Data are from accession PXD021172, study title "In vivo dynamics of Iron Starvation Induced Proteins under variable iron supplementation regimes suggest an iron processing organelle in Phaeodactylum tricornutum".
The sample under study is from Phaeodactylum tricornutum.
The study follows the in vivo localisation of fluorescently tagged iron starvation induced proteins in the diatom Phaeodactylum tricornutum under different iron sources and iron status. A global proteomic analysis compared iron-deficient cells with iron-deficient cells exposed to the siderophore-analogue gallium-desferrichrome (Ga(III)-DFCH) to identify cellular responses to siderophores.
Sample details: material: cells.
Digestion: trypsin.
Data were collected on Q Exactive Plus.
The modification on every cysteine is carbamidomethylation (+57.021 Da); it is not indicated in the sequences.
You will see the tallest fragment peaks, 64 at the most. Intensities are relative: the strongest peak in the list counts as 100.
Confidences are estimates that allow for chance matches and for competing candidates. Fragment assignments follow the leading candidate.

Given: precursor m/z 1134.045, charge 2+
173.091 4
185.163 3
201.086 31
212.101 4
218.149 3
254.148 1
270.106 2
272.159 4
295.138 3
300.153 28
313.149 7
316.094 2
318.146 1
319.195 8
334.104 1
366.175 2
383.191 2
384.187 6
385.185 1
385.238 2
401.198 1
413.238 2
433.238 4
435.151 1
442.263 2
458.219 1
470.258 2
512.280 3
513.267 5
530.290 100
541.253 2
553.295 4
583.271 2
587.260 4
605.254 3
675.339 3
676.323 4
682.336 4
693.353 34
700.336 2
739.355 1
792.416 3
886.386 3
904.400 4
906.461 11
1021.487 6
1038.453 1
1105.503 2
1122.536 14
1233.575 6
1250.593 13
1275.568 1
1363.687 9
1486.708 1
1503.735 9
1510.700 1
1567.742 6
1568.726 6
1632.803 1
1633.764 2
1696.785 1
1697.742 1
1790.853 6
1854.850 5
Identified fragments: 218.149 y2 | 319.195 y3 | 433.238 y4 | 530.290 y5 | 693.353 y6 | 792.416 y7 | 906.461 y8 | 1021.487 y9 | 1122.536 y10 | 1250.593 y11 | 1363.687 y12 | 682.336 y12++ | 1510.700 y13 | 1567.742 y14 | 1696.785 y15 | 1854.850 y17 | 201.086 b2 | 300.153 b3 | 413.238 b4 | 470.258 b5 | 904.400 b9 | 512.280 y5-H2O | 513.267 y5-NH3 | 675.339 y6-H2O | 676.323 y6-NH3 | 1105.503 y10-NH3 | 1233.575 y11-NH3 | 1503.735 y14-CH4SO | 1790.853 y17-CH4SO | 553.295 b6-H2O | 739.355 b8-H2O | 886.386 b9-H2O | 173.091 a2 | 272.159 a3 | 442.263 a5 | 212.101 int(PN) | 295.138 int(PNT-H2O) | 313.149 int(PNT) | 316.094 int(EGM[Oxidation]-H2O) | 318.146 int(GM[Oxidation]I) | 334.104 int(EGM[Oxidation]) | 384.187 int(PNTA) | 401.198 int(LGTE) | 435.151 int(TEGM[Oxidation]) | 458.219 int(IQTD)
Putative peptide: AEVLGTEGM[Oxidation]IQTDNVYPNTAK
How sure: 0.99
PTMs: oxidation on M9; Theoretical neutral mass: 2266.0787 Da; Bond coverage: 18 of 20; Neutral mass: 2266.075 Da; Order not shown by the fragments: A1-E2, A20-K21